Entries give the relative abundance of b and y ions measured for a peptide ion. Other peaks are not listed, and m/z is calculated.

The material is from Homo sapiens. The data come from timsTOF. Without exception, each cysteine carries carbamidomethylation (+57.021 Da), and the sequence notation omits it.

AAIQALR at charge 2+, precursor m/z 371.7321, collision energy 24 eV
288.203 <100.0> [y2]
359.240 <82.5> [y3]
487.299 <60.3> [y4]
568.345 <51.6> [b6]
600.383 <87.3> [y5]
671.420 <39.7> [y6]

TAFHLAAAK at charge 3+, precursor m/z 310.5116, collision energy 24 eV
289.187 <65.7> [y3]
305.687 <100.0> [y6++]
360.224 <83.3> [y4]
457.219 <65.7> [b4]
473.308 <89.8> [y5]
610.367 <65.7> [y6]
757.436 <87.1> [y7]

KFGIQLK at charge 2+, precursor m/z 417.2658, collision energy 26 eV
260.197 <32.8> [y2]
333.192 <41.5> [b3]
388.255 <19.1> [y3]
446.276 <28.2> [b4]
501.340 <10.0> [y4]
558.361 <100.0> [y5]
574.335 <17.8> [b5]
687.419 <34.0> [b6]
705.429 <34.9> [y6]

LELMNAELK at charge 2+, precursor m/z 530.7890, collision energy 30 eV
243.134 <20.4> [b2]
260.197 <45.3> [y2]
356.218 <100.0> [b3]
389.239 <37.6> [y3]
460.277 <35.9> [y4]
574.320 <56.3> [y5]
705.360 <39.2> [y6]
818.444 <92.8> [y7]
947.487 <26.0> [y8]

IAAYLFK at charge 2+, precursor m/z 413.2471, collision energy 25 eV
407.265 <26.8> [y3]
419.229 <24.0> [b4]
570.329 <13.0> [y4]
641.366 <36.0> [y5]
712.403 <100.0> [y6]